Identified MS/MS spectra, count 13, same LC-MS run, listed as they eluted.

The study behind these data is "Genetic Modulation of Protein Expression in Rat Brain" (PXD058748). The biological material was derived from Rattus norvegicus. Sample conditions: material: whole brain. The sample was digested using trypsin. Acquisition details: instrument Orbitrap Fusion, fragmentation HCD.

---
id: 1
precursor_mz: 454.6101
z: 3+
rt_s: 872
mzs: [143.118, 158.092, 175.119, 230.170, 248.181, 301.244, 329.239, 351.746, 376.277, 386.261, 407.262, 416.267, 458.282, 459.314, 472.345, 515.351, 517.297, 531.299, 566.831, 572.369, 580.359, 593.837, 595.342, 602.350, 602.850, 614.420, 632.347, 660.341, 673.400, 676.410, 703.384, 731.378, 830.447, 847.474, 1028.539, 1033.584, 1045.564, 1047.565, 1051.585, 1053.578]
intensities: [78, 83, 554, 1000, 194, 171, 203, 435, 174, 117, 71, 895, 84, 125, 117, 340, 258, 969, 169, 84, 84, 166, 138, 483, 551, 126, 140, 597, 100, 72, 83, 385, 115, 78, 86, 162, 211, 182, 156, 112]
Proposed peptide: [TMT6plex]-VSDEAVK[TMT6plex]R
Confidence in the match: very high
Theoretical neutral mass: 1360.8080 Da | Matched intensity: 65% | Cleavages seen: 7 of 7 | Protein's organism: Rattus norvegicus
What each peak is: tag ion at 230.170 | b3 at 531.299 | b2 at 416.267 | b4 at 660.341 | y1 at 175.119 | y4(2+) at 351.746 | b5 at 731.378 | y2-NH3 at 515.351 | y7(2+) at 517.297 | b1 at 329.239 | a1 at 301.244 | y7 at 1033.584 | a4 at 632.347 | y3-NH3 at 614.420 | b6 at 830.447 | a5 at 703.384 | y1-NH3 at 158.092 | y5-H2O(2+) at 407.262

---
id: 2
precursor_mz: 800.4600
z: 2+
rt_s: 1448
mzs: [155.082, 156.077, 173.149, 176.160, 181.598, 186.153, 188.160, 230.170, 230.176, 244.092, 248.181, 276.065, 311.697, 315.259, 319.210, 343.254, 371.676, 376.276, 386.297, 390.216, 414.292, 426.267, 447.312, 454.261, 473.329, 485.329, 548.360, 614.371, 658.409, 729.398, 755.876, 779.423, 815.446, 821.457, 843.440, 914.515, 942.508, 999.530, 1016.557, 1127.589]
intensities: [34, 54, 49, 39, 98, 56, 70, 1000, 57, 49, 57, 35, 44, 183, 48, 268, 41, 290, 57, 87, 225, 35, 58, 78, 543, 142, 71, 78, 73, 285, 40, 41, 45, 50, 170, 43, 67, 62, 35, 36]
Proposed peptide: [TMT6plex]-LAAEDNVGQPK[TMT6plex]
Confidence in the match: very high
Theoretical neutral mass: 1598.9034 Da | Matched intensity: 74% | Cleavages seen: 10 of 10 | Protein's organism: Rattus norvegicus
What each peak is: tag ion at 230.170 | y2 at 473.329 | y1 at 376.276 | b5 at 729.398 | b1 at 343.254 | b2 at 414.292 | a1 at 315.259 | b6 at 843.440 | b3 at 485.329 | b4 at 614.371 | y4 at 658.409 | b7 at 942.508 | b8 at 999.530 | a2 at 386.297 | a6 at 815.446 | a7 at 914.515 | b9 at 1127.589

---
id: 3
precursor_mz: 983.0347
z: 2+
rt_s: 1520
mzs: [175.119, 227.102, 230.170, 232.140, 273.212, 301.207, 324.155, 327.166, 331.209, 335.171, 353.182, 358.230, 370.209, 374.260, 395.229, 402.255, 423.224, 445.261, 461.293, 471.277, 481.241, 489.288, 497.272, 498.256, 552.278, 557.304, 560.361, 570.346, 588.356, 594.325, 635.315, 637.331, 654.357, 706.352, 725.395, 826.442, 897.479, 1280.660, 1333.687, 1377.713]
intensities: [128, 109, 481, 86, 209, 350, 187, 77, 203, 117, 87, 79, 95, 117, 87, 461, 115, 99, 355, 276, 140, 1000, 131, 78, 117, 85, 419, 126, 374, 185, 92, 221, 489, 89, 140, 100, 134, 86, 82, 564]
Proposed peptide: [TMT6plex]-ATSVPGPTQATAPPEVGR
Confidence in the match: very high
Theoretical neutral mass: 1964.0530 Da | Matched intensity: 86% | Cleavages seen: 13 of 17 | Protein's organism: Rattus norvegicus
What each peak is: b3 at 489.288 | y14 at 1377.713 | y6 at 654.357 | tag ion at 230.170 | b2 at 402.255 | a4 at 560.361 | b4 at 588.356 | a3 at 461.293 | b1 at 301.207 | b3-H2O at 471.277 | y6-NH3 at 637.331 | a1 at 273.212 | y3 at 331.209 | internal PPE at 324.155 | internal PGPTQ at 481.241 | y7 at 725.395 | y9 at 897.479 | y1 at 175.119 | b4-H2O at 570.346 | internal PGPTQA at 552.278 | a2 at 374.260 | internal PPEV at 423.224 | internal PE at 227.102 | y8 at 826.442 | internal PGPT at 353.182 | y13 at 1280.660 | y2 at 232.140 | y5 at 557.304 | internal PTQ at 327.166

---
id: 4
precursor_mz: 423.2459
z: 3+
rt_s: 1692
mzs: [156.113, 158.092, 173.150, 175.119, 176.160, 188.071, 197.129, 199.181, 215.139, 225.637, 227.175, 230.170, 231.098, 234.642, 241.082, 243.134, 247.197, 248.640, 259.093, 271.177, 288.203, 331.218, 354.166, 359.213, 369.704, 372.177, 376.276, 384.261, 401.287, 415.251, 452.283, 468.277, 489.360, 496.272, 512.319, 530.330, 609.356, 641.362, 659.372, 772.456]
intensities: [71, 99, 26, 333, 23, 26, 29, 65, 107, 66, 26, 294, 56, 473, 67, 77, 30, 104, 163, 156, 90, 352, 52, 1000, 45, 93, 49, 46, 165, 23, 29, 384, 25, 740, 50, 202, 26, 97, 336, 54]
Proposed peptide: [TMT6plex]-EHIEELLR
Confidence in the match: very high
Theoretical neutral mass: 1266.7135 Da | Matched intensity: 86% | Cleavages seen: 7 of 7 | Protein's organism: Rattus norvegicus
What each peak is: b1 at 359.213 | b2 at 496.272 | a2 at 468.277 | a1 at 331.218 | y5 at 659.372 | y1 at 175.119 | tag ion at 230.170 | y4 at 530.330 | y3 at 401.287 | internal EE at 259.093 | y2-NH3 at 271.177 | internal IE-CO at 215.139 | b2(2+) at 248.640 | y1-NH3 at 158.092 | y5-H2O at 641.362 | internal IEE at 372.177 | y2 at 288.203 | internal IE at 243.134 | internal EE-H2O at 241.082 | internal LL-CO at 199.181 | internal EE-CO at 231.098 | y6 at 772.456 | internal IEE-H2O at 354.166 | y4-H2O at 512.319 | y3-NH3 at 384.261 | b4(2+) at 369.704 | b3 at 609.356 | internal LL at 227.175

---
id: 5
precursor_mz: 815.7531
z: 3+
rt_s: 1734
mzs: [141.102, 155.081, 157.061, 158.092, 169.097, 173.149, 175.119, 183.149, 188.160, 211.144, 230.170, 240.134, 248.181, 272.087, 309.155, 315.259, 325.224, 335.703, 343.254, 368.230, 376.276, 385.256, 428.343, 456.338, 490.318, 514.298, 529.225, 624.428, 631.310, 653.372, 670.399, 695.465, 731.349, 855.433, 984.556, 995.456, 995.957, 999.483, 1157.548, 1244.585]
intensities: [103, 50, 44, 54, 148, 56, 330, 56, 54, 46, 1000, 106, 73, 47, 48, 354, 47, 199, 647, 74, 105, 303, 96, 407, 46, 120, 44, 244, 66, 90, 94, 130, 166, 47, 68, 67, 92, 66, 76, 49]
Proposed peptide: [TMT6plex]-LLPAASSDAESGTGSSDREPLR
Confidence in the match: high
Theoretical neutral mass: 2444.2346 Da | Matched intensity: 90% | Cleavages seen: 10 of 21 | Protein's organism: Rattus norvegicus
What each peak is: tag ion at 230.170 | b1 at 343.254 | b2 at 456.338 | a1 at 315.259 | y1 at 175.119 | y3 at 385.256 | b4 at 624.428 | y5(2+) at 335.703 | y14(2+) at 731.349 | internal PA at 169.097 | b5 at 695.465 | y4 at 514.298 | internal PAA at 240.134 | internal PA-CO at 141.102 | a2 at 428.343 | y5 at 670.399 | y20(2+) isotope at 995.957 | y5-NH3 at 653.372 | y11-NH3 at 1157.548 | y3-NH3 at 368.230 | b8 at 984.556 | y20(2+) at 995.456 | y12(2+) at 631.310 | y9-NH3 at 999.483 | internal LP-CO at 183.149 | y1-NH3 at 158.092 | y12-NH3 at 1244.585 | y7-NH3 at 855.433 | internal LP at 211.144 | internal PAASSD at 529.225

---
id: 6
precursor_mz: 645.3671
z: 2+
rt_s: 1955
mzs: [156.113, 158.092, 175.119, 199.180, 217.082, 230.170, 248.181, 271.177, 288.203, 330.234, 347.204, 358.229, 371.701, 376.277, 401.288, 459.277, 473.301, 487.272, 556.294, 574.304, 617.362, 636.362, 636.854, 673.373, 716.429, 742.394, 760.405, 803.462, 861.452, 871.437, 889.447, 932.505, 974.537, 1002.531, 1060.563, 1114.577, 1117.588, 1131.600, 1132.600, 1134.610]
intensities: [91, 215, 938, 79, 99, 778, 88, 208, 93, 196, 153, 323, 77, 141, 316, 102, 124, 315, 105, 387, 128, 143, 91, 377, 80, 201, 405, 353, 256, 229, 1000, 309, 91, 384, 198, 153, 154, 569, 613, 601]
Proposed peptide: [TMT6plex]-QESVSELLR
Confidence in the match: very high
Theoretical neutral mass: 1288.7190 Da | Matched intensity: 73% | Cleavages seen: 8 of 8 | Protein's organism: Rattus norvegicus
What each peak is: b6 at 889.447 | y1 at 175.119 | tag ion at 230.170 | b5 at 760.405 | b3 at 574.304 | b7 at 1002.531 | b4 at 673.373 | y7 at 803.462 | b1 at 358.229 | y3 at 401.288 | b2 at 487.272 | y8 at 932.505 | a6 at 861.452 | b6-H2O at 871.437 | y1-NH3 at 158.092 | y2-NH3 at 271.177 | b5-H2O at 742.394 | a1 at 330.234 | prec-H2O(2+) at 636.362 | y5 at 617.362 | b3-H2O at 556.294 | a2 at 459.277 | internal ES at 217.082 | y2 at 288.203 | a7 at 974.537 | prec-NH3(2+) at 636.854 | y6 at 716.429

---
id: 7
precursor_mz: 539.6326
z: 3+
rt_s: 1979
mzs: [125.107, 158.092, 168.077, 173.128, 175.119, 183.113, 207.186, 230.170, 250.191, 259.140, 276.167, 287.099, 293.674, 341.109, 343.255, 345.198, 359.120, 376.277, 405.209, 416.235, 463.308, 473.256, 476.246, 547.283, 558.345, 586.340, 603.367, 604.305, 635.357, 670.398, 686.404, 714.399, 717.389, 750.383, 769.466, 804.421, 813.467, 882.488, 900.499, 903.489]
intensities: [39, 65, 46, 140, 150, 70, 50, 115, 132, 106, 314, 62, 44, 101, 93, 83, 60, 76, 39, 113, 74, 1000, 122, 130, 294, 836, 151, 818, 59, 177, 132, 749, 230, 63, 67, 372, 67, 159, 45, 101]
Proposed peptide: [TMT6plex]-DAGLQVSLGAAETR
Confidence in the match: very high
Theoretical neutral mass: 1615.8732 Da | Matched intensity: 80% | Cleavages seen: 13 of 13 | Protein's organism: Rattus norvegicus
What each peak is: b3 at 473.256 | b4 at 586.340 | y6 at 604.305 | b5 at 714.399 | y8 at 804.421 | y2 at 276.167 | a4 at 558.345 | y7 at 717.389 | b7-H2O at 882.488 | y1 at 175.119 | a5 at 686.404 | y5 at 547.283 | y4 at 476.246 | tag ion at 230.170 | b2 at 416.235 | y2-NH3 at 259.140 | y9 at 903.489 | b1 at 345.198 | b6 at 813.467 | y1-NH3 at 158.092 | b7 at 900.499 | y3 at 405.209

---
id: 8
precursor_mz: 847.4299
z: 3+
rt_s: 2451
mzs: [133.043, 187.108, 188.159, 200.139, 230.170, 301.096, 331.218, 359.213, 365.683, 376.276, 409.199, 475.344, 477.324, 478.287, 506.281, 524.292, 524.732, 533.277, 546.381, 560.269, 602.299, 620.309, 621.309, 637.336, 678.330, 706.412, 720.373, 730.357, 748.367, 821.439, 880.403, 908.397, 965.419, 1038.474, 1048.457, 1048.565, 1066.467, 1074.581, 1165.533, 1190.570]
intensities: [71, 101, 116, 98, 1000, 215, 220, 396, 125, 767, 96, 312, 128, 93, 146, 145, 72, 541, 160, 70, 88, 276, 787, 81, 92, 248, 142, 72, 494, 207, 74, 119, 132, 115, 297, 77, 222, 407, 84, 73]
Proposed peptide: [TMT6plex]-STDSQC[Carbamidomethyl]GTVIDVNIDC[Carbamidomethyl]AVK[TMT6plex]
Confidence in the match: very high
Theoretical neutral mass: 2539.2664 Da | Matched intensity: 61% | Cleavages seen: 13 of 18 | Protein's organism: Rattus norvegicus
What each peak is: tag ion at 230.170 | y1 at 376.276 | b3 at 533.277 | b5 at 748.367 | y2 at 475.344 | b8-H2O at 1048.457 | b4 at 620.309 | y4 at 706.412 | b8 at 1066.467 | y5 at 821.439 | y3 at 546.381 | a5 at 720.373 | b7 at 965.419 | b6 at 908.397 | a8 at 1038.474 | b4-H2O at 602.299 | b9 at 1165.533 | y7 at 1048.565 | a6 at 880.403 | b5-H2O at 730.357 | Imm-C(cam) at 133.043

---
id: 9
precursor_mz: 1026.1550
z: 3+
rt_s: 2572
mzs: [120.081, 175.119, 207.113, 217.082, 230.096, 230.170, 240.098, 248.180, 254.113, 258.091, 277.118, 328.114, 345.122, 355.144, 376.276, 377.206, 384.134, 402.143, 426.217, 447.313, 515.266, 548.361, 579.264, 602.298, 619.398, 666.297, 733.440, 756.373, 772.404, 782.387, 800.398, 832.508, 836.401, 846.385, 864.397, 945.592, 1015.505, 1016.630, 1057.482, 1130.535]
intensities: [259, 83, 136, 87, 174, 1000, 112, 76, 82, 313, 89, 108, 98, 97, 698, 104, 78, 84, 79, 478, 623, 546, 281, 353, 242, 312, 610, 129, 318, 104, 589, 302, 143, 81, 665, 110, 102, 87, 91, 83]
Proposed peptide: [TMT6plex]-M[Oxidation]SDSPTPC[Carbamidomethyl]SGSSFEDTEALVNATAK[TMT6plex]
Confidence in the match: very high
Theoretical neutral mass: 3075.4418 Da | Matched intensity: 84% | Cleavages seen: 12 of 24 | Protein's organism: Rattus norvegicus
What each peak is: tag ion at 230.170 | y1 at 376.276 | b6 at 864.397 | b3-CH4SO at 515.266 | y5 at 733.440 | b6-CH4SO at 800.398 | y3 at 548.361 | y2 at 447.313 | b4-CH4SO at 602.298 | internal PC[Carbamidomethyl] at 258.091 | b4 at 666.297 | y6 at 832.508 | b3 at 579.264 | Imm-F at 120.081 | y4 at 619.398 | internal PC[Carbamidomethyl]-CO at 230.096 | a6 at 836.401 | y7 at 945.592 | b1 at 377.206 | internal PC[Carbamidomethyl]S at 345.122 | b8-CH4SO at 1057.482 | internal FE at 277.118 | y8 at 1016.630 | internal DT at 217.082 | internal PC[Carbamidomethyl]SG at 402.143 | b6-H2O at 846.385

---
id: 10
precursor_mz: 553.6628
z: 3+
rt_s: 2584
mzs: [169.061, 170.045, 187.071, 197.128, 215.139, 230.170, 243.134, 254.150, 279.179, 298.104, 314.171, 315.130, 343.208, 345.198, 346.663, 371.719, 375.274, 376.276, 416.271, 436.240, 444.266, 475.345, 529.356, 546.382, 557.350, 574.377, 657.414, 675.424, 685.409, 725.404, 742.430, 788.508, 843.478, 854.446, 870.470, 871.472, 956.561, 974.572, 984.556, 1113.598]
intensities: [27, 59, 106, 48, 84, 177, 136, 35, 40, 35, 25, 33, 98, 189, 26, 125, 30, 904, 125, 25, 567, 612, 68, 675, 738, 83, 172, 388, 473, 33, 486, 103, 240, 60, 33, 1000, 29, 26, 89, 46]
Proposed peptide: [TMT6plex]-DVLQGELEAVK[TMT6plex]
Confidence in the match: very high
Theoretical neutral mass: 1657.9656 Da | Matched intensity: 92% | Cleavages seen: 10 of 10 | Protein's organism: Rattus norvegicus
What each peak is: b6 at 871.472 | y1 at 376.276 | b3 at 557.350 | y3 at 546.382 | y2 at 475.345 | b2 at 444.266 | b5 at 742.430 | b4 at 685.409 | y4 at 675.424 | a6 at 843.478 | b1 at 345.198 | tag ion at 230.170 | y4-H2O at 657.414 | internal EL at 243.134 | a2 at 416.271 | internal GE at 187.071 | y5 at 788.508 | b7 at 984.556 | internal EL-CO at 215.139 | a3 at 529.356 | b6-NH3 at 854.446 | b8 at 1113.598 | b5-NH3 at 725.404 | internal QGE at 315.130 | y7-H2O at 956.561 | internal GE-H2O at 169.061 | y7 at 974.572 | internal LEA at 314.171

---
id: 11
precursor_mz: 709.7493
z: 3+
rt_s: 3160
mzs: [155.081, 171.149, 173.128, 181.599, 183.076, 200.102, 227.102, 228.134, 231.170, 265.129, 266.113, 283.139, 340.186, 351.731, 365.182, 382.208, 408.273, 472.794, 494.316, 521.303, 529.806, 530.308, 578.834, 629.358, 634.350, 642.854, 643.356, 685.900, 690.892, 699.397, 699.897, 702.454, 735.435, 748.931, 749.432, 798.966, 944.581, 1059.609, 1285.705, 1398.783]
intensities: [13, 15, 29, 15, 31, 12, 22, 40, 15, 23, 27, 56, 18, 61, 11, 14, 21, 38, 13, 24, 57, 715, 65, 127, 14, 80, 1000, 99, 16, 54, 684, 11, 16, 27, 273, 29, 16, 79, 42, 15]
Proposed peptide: [TMT6plex]-K[TMT6plex]DIEDPEIVVQATVL
Confidence in the match: very high
Theoretical neutral mass: 2126.2240 Da | Matched intensity: 82% | Cleavages seen: 10 of 14
What each peak is: b7(2+) at 643.356 | b5(2+) at 530.308 | b8(2+) at 699.897 | b9(2+) at 749.432 | b5 at 1059.609 | b6(2+) at 578.834 | b2(2+) at 351.731 | b7 at 1285.705 | internal VQ at 228.134 | b4(2+) at 472.794 | b10(2+) at 798.966 | b5-H2O(2+) at 521.303 | internal PE at 227.102 | b3(2+) at 408.273 | internal PEI at 340.186 | b4 at 944.581 | b8-H2O(2+) at 690.892 | b8 at 1398.783 | y2 at 231.170 | b7-H2O(2+) at 634.350 | internal QA at 200.102 | b2 at 702.454

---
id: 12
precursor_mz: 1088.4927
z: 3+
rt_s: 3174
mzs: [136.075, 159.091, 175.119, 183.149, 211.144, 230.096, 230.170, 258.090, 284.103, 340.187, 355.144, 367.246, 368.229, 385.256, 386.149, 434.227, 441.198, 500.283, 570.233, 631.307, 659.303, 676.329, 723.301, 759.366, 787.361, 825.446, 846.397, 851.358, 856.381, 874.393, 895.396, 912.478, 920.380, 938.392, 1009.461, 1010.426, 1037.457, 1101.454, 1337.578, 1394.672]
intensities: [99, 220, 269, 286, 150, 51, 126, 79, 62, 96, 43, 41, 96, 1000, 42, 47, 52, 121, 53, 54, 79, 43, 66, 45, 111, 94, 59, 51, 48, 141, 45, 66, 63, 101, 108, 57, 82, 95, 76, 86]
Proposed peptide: [TMT6plex]-GM[Oxidation]C[Carbamidomethyl]EQSYWNPLEEPPC[Carbamidomethyl]QSPLDDPLR
Confidence in the match: high
Theoretical neutral mass: 3262.4572 Da | Matched intensity: 88% | Cleavages seen: 11 of 24 | Protein's organism: Rattus norvegicus
What each peak is: y3 at 385.256 | internal PL-CO at 183.149 | y1 at 175.119 | Imm-W at 159.091 | internal PL at 211.144 | b6-CH4SO at 874.393 | tag ion at 230.170 | y4 at 500.283 | b5-CH4SO at 787.361 | b6 at 938.392 | Imm-Y at 136.075 | internal PLE at 340.187 | y3-NH3 at 368.229 | b7 at 1101.454 | y7 at 825.446 | y12 at 1394.672 | b7-CH4SO at 1037.457 | b4-CH4SO at 659.303 | internal PC[Carbamidomethyl] at 258.090 | b9-CH4SO at 1337.578 | b4 at 723.301 | y8 at 912.478 | b6-H2O at 920.380 | internal PPC[Carbamidomethyl]QS at 570.233 | internal PLDD at 441.198 | internal PC[Carbamidomethyl]-CO at 230.096 | b5 at 851.358 | b2 at 434.227 | internal PPC[Carbamidomethyl] at 355.144 | internal PC[Carbamidomethyl]Q at 386.149 | y3-H2O at 367.246

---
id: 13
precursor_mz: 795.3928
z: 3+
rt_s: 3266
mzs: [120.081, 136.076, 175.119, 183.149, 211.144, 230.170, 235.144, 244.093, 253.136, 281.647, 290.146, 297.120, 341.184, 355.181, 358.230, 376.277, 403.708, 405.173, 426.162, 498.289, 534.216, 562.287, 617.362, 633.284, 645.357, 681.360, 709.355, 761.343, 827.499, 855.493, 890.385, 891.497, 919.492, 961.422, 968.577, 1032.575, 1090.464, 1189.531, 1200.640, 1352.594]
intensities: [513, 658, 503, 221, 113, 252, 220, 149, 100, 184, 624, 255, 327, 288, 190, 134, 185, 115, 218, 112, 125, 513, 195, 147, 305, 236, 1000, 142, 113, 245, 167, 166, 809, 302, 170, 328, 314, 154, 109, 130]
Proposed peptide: [TMT6plex]-QM[Oxidation]GFPLIYVEAEQVEDDR
Confidence in the match: very high
Theoretical neutral mass: 2383.1569 Da | Matched intensity: 78% | Cleavages seen: 15 of 17 | Protein's organism: Rattus norvegicus
What each peak is: b4 at 709.355 | b6 at 919.492 | Imm-Y at 136.076 | y2 at 290.146 | Imm-F at 120.081 | b3 at 562.287 | y1 at 175.119 | b7 at 1032.575 | y9 at 1090.464 | b4-CH4SO at 645.357 | y8 at 961.422 | tag ion at 230.170 | b6-CH4SO at 855.493 | a4 at 681.360 | internal PL-CO at 183.149 | b1 at 358.230 | b7-CH4SO at 968.577 | y7 at 890.385 | a6 at 891.497 | y10 at 1189.531 | y5 at 633.284 | y6 at 761.343 | y11 at 1352.594 | y4 at 534.216 | y3 at 405.173 | internal PL at 211.144 | b3-CH4SO at 498.289